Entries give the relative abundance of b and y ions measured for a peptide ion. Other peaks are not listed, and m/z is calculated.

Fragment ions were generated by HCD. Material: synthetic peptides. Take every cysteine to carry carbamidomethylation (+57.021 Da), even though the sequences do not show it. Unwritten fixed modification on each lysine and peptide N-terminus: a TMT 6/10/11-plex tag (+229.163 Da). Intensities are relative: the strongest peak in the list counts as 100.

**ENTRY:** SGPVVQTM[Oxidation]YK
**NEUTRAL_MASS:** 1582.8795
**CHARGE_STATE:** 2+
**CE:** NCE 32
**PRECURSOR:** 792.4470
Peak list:
317.202/63 = b1
374.224/51 = b2
376.276/53 = y1
471.276/5 = b3
539.339/45 = y2
570.345/79 = b4
605.839/5 = y8 2+
634.350/4 = y9 2+
669.413/100 = b5
686.374/16 = y3
787.422/41 = y4
797.472/80 = b6
898.520/37 = b7
915.481/44 = y5
1014.549/27 = y6
1045.555/10 = b8
1113.618/4 = y7
1208.618/10 = b9
1210.670/16 = y8
1267.692/17 = y9
$$$$

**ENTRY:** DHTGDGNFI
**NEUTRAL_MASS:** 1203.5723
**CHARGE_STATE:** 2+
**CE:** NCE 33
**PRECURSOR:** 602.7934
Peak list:
132.102/2 = y1
279.170/11 = y2
320.666/2 = b4 2+
345.197/4 = b1
378.180/13 = b5 2+
406.690/18 = b6 2+
463.712/100 = b7 2+
482.256/11 = b2
537.246/26 = b8 2+
583.304/6 = b3
640.325/3 = b4
755.352/7 = b5
812.374/5 = b6
926.417/18 = b7
1073.485/1 = b8
$$$$

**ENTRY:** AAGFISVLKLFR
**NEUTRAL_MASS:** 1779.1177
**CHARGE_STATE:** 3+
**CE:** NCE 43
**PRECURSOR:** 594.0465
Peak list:
175.119/79 = y1
301.207/38 = b1
322.187/17 = y2
372.244/23 = b2
429.266/67 = b3
435.271/10 = y3
546.361/11 = y7 2+
576.334/100 = b4
602.903/6 = y8 2+
673.434/23 = b9 2+
676.437/6 = y9 2+
689.418/34 = b5
704.948/10 = y10 2+
740.466/17 = y11 2+
776.450/49 = b6
792.529/11 = y4
803.510/11 = b11 2+
875.519/11 = b7
905.613/13 = y5
988.603/13 = b8
1004.682/8 = y6
1091.714/55 = y7
1204.798/17 = y8
1408.888/8 = y10
1479.925/10 = y11
$$$$

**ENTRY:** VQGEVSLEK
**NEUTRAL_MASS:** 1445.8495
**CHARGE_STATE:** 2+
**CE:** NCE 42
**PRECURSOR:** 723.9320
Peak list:
329.239/79 = b1
376.276/100 = y1
457.297/41 = b2
505.318/27 = y2
514.319/16 = b3
618.402/18 = y3
643.361/63 = b4
705.434/35 = y4
742.430/26 = b5
804.503/14 = y5
829.462/26 = b6
933.545/4 = y6
942.546/9 = b7
990.567/13 = y7
1071.588/9 = b8
1118.625/8 = y8
$$$$

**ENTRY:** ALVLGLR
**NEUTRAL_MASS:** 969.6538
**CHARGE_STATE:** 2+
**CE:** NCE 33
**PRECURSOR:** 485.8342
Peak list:
175.119/100 = y1
288.203/2 = y2
301.207/36 = b1
345.224/6 = y3
414.291/47 = b2
458.309/10 = y4
513.360/54 = b3
557.377/12 = y5
626.444/29 = b4
670.461/18 = y6
683.465/72 = b5
796.549/22 = b6
$$$$

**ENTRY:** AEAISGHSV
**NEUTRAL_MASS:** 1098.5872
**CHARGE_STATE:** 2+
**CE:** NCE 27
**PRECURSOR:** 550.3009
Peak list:
205.118/9 = y2
342.177/8 = y3
399.199/4 = y4
430.250/2 = b2
448.245/91 = b7 2+
486.231/7 = y5
491.761/100 = b8 2+
614.371/12 = b4
701.403/8 = b5
758.425/38 = b6
895.484/6 = b7
$$$$

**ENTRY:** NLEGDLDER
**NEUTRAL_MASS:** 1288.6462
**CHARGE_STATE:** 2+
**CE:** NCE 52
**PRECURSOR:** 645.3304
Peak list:
175.119/96 = y1
304.162/100 = y2
344.213/55 = b1
419.188/2 = y3
457.297/12 = b2
532.273/4 = y4
586.340/5 = b3
643.361/3 = b4
704.321/1 = y6
758.388/9 = b5
$$$$

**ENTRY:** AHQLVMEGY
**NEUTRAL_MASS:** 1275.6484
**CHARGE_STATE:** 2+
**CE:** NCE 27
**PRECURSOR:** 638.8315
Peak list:
182.081/10 = y1
239.103/8 = y2
301.207/2 = b1
340.208/85 = b4 2+
368.145/5 = y3
389.742/100 = b5 2+
438.266/12 = b2
455.263/23 = b6 2+
499.186/9 = y4
519.784/30 = b7 2+
548.295/16 = b8 2+
566.325/22 = b3
598.254/1 = y5
679.409/35 = b4
778.477/49 = b5
909.518/16 = b6
1038.560/5 = b7
1095.582/2 = b8
$$$$

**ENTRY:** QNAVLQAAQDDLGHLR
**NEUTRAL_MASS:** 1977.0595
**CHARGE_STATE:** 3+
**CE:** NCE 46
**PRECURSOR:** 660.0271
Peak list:
175.119/20 = y1
213.135/1 = y3 2+
288.203/7 = y2
358.229/19 = b1
425.262/5 = y3
472.272/68 = b2
482.283/13 = y4
543.309/100 = b3
595.367/30 = y5
642.377/75 = b4
710.394/12 = y6
755.461/19 = b5
825.421/6 = y7
883.520/4 = b6
953.480/4 = y8
1024.517/4 = y9
1095.554/4 = y10
$$$$